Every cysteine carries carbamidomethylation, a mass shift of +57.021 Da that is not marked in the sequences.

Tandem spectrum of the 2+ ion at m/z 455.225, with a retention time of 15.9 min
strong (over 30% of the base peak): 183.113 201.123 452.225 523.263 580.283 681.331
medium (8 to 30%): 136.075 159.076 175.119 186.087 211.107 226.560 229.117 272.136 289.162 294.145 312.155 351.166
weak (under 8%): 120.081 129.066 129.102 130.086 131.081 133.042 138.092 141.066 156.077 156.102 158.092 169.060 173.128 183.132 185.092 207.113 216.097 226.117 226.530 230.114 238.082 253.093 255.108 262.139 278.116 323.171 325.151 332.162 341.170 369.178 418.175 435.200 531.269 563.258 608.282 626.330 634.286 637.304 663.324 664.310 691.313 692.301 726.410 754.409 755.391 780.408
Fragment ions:
175.119,y1
289.162,y2
452.225,y3
523.263,y4
580.283,y5
681.331,y6
341.170,y6++
229.117,b2
158.092,y1-NH3
272.136,y2-NH3
435.200,y3-NH3
563.258,y5-NH3
663.324,y6-H2O
664.310,y6-NH3
332.162,y6-H2O++
211.107,b2-H2O
312.155,b3-H2O
369.178,b4-H2O
201.123,a2
129.066,internal-GA
131.081,internal-TG-CO
141.066,internal-TG-H2O
159.076,internal-TG
230.114,internal-TGA
136.075,immonium Y
Match: EVTGAYNR
Chance of being right: 0.99
PTMs: none
Theoretical neutral mass: 908.4352 Da
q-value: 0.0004
Source protein: Response regulator (CBS1_04170, A0ABX5QRE2)
Species: Fervidobacterium changbaicum
Observed mass: 908.435 Da
Termini: one end was not made by the enzyme
Order not shown by the fragments: E1-V2

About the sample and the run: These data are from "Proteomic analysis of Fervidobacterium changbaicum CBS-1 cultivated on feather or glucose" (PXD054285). Taxonomy: Fervidobacterium changbaicum. Recorded for this sample: strain: CBS-1; genome: CP026721. The protease here was trypsin. Instrument = Orbitrap Exploris 480.